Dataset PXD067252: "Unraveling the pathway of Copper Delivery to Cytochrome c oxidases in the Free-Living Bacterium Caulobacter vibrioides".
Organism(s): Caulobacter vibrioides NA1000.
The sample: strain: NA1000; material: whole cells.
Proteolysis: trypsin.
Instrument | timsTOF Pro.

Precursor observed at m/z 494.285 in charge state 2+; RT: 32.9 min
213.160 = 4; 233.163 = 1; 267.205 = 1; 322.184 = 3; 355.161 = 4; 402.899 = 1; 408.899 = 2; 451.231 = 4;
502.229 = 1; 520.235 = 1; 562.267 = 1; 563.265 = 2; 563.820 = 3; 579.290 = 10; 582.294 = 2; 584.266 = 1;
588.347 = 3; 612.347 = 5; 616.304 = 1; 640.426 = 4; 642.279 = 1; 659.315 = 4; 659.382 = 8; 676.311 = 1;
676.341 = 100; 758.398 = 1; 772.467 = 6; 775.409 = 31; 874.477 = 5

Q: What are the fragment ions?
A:
ion	m/z
y2	322.184
y3	451.231
y4	579.290
y5	676.341
y6	775.409
y7	874.477
b2	213.160
y4-17	562.267
y5-17	659.315
internal PQE	355.161
internal PQEF	502.229

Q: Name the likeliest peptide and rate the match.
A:
#1 IVVPQEFR [99%]

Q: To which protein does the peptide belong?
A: Transcriptional regulator MraZ (mraZ, B8H0A3), residues 16 to 23.

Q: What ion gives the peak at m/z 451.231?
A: m/z 451.231, ion y3, the last 3 residues (EFR), charge 1+.

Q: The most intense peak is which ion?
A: The identity of the m/z 676.341 peak is y5: the last 5 residues (PQEFR), charge 1+.

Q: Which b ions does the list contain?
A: b2.